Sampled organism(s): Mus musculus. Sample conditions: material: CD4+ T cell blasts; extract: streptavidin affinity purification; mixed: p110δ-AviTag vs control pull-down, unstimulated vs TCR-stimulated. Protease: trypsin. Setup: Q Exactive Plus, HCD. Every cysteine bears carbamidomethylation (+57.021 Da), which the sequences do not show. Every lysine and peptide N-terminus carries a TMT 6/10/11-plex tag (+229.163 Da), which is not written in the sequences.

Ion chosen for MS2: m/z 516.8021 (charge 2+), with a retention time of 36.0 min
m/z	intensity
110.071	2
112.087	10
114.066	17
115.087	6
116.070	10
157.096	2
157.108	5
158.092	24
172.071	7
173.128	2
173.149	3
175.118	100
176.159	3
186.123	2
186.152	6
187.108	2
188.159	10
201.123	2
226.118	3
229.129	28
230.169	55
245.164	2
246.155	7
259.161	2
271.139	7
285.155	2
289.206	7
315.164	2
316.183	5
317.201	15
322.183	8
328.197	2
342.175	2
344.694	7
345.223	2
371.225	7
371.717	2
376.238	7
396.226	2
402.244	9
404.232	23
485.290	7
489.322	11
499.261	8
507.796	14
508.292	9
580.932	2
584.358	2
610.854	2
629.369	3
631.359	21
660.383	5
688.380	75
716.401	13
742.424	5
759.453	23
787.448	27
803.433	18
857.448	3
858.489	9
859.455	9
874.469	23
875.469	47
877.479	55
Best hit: SSINGVAR
Match confidence: 99%
Modified residues: only the fixed ones | Molecular formula: C40[13C]4H78N13[15N]O14 | Intensity explained: 66% | Protein: Methylcrotonoyl-CoA carboxylase subunit alpha, mitochondrial (Mccc1, Q99MR8) | Position in protein: 596-603 | Protein's organism: Mus musculus | Stretches of unproven order: I3-N4
Fragment ions: 175.118 = y1, 246.155 = y2, 345.223 = y3, 402.244 = y4, 629.369 = y6, 716.401 = y7, 317.201 = b1, 404.232 = b2, 631.359 = b4, 688.380 = b5, 787.448 = b6, 858.489 = b7, 157.108 = y1-H2O, 158.092 = y1-NH3, 229.129 = y2-NH3, 328.197 = y3-NH3, 499.261 = y5-NH3, 289.206 = a1, 376.238 = a2, 489.322 = a3, 660.383 = a5, 759.453 = a6, 507.796 = precursor-H2O^2+, 508.292 = precursor-NH3^2+, 157.096 = internal GV, 172.071 = internal NG, 173.128 = internal SI-CO, 201.123 = internal SI, 271.139 = internal NGV, 285.155 = internal ING, 315.164 = internal SIN, 342.175 = internal NGVA, 112.087 = immonium R-NH3, 230.169 = intact tag